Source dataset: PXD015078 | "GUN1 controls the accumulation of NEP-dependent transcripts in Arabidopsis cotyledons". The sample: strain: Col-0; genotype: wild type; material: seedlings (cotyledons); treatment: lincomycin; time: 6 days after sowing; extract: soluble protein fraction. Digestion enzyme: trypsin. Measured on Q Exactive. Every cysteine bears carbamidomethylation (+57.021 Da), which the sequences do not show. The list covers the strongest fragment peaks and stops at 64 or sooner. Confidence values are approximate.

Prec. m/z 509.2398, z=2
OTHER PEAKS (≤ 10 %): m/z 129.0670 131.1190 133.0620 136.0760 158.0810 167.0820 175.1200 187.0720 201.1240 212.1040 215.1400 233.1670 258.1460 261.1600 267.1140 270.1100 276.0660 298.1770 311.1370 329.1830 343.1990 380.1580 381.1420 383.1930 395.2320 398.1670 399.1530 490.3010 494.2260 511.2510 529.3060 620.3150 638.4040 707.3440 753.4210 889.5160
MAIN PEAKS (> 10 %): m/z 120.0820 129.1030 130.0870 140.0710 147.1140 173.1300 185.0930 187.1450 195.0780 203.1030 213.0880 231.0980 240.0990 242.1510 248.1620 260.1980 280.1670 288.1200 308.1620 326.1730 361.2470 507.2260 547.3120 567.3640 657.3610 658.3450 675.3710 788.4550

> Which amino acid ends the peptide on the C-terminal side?
K (lysine).

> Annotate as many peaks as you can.
- y1 +K, 147.1140
- y4 +ACE, 507.2260
- y5 +I, 620.3150
- y6 +S, 707.3440
- b2 +(pyro)-QQ, 240.0990
- b3 +A, 311.1370
- b4 +S, 398.1670
- b5 +I, 511.2510
- y1-H2O, 129.1030
- y1-NH3, 130.0870
- y2-H2O, 258.1460
- b4-H2O, 380.1580
- b4-NH3, 381.1420
- b5-NH3, 494.2260
- a2, 212.1040

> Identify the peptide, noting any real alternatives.
(pyro)-QQASIACEK
ID confidence: 0.99

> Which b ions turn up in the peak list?
b2, b3, b4 and b5.

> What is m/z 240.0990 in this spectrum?
m/z 240.0990 = b2; the first 2 residues (QQ), charge 1+.

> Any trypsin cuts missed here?
None present.